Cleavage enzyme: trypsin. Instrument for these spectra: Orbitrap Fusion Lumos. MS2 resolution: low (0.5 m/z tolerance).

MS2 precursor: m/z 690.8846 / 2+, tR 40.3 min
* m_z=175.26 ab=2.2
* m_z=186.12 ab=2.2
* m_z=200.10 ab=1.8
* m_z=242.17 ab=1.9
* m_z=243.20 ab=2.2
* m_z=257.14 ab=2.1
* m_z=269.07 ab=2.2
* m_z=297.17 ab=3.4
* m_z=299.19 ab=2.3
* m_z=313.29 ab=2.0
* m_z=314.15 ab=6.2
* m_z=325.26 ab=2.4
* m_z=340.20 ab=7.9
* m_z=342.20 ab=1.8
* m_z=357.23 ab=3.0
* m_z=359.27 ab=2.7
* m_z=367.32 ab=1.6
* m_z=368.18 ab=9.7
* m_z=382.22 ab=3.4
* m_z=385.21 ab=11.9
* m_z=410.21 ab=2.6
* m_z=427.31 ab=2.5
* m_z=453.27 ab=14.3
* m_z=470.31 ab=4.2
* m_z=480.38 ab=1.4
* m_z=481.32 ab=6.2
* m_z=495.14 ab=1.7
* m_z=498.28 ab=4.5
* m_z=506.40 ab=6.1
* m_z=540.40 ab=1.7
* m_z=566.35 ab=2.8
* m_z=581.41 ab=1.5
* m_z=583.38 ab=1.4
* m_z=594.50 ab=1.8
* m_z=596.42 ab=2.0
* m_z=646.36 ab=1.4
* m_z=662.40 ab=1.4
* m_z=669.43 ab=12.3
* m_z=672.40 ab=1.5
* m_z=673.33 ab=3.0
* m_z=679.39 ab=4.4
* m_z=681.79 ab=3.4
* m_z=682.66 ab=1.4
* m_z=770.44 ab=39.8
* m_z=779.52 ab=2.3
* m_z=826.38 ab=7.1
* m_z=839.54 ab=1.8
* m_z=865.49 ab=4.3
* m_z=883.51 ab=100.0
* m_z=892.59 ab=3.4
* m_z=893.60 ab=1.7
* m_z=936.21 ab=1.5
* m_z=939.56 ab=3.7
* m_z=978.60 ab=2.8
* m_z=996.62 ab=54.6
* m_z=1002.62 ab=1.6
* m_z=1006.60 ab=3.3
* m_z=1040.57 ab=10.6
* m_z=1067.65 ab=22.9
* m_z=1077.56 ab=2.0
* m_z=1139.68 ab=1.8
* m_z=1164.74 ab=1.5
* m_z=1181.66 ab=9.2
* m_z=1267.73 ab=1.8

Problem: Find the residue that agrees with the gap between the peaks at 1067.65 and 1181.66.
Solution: Observed 114.01, residue mass 114.04, matched to asparagine (N).

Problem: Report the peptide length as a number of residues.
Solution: Number of residues: 13.

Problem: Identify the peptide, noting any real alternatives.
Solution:
1) AGANAILTYFALR 99%

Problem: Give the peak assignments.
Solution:
883.51: y7
996.62: y8
770.44: y6
1067.65: y9
669.43: y5
385.21: b5
368.18: b5-NH3
1181.66: y10
314.15: b4
481.32: b6-NH3
506.40: y4
498.28: b6
865.49: y7-H2O
470.31: a6
297.17: b4-NH3
357.23: a5
978.60: y8-H2O
359.27: y3
175.26: y1
200.10: b3

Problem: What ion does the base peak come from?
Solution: m/z 883.51 is due to y7, that is, the last 7 residues (LTYFALR), charge 1+.

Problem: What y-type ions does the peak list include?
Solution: y1, y3, y4, y5, y6, y7, y8, y9 and y10.

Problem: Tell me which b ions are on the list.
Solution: b3, b4, b5 and b6.